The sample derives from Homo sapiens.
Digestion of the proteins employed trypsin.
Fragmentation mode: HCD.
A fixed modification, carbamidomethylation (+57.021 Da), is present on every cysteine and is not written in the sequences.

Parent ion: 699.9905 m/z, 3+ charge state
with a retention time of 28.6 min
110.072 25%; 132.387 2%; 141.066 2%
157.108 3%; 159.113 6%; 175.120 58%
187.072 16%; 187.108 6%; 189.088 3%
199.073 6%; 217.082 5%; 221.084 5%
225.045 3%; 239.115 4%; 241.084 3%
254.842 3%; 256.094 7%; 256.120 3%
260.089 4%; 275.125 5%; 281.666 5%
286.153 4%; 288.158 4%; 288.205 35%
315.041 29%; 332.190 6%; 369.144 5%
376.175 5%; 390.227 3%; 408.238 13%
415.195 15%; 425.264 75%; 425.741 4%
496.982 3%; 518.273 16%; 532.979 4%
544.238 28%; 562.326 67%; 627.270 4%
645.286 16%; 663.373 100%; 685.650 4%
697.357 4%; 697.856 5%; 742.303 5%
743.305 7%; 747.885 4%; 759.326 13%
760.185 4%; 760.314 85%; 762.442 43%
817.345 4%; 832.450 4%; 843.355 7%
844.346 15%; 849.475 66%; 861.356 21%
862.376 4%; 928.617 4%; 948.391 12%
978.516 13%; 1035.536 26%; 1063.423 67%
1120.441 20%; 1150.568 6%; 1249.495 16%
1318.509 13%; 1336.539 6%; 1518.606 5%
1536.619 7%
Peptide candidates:
  REEQ(deam)TDTSDGESVTHHIR [0.99]
Mods: deamidation on Q4
Molecular formula: C83H132N28O36
Precursor error: +6.6 ppm
Backbone bonds with an ion: 16 of 17
Protein's organism: Homo sapiens
Neutral mass: 2096.950 Da
Ions assigned:
175.12 → y1
288.21 → y2
425.26 → y3
562.33 → y4
281.67 → y4^2
663.37 → y5
332.19 → y5^2
762.44 → y6
849.48 → y7
978.52 → y8
1035.54 → y9
518.27 → y9^2
1150.57 → y10
286.15 → b2
415.20 → b3
544.24 → b4
645.29 → b5
760.31 → b6
861.36 → b7
948.39 → b8
1063.42 → b9
1120.44 → b10
1249.50 → b11
157.11 → y1-H2O
408.24 → y3-NH3
832.45 → y7-NH3
627.27 → b5-H2O
742.30 → b6-H2O
843.36 → b7-H2O
1318.51 → b12-H2O
159.11 → internal-SV-CO
187.07 → internal-GE
187.11 → internal-SV
189.09 → internal-TS
199.07 → internal-TD-H2O
217.08 → internal-TD
239.12 → internal-TH
260.09 → internal-SDG
275.13 → internal-HH
288.16 → internal-SVT
376.18 → internal-THH
110.07 → imm(H)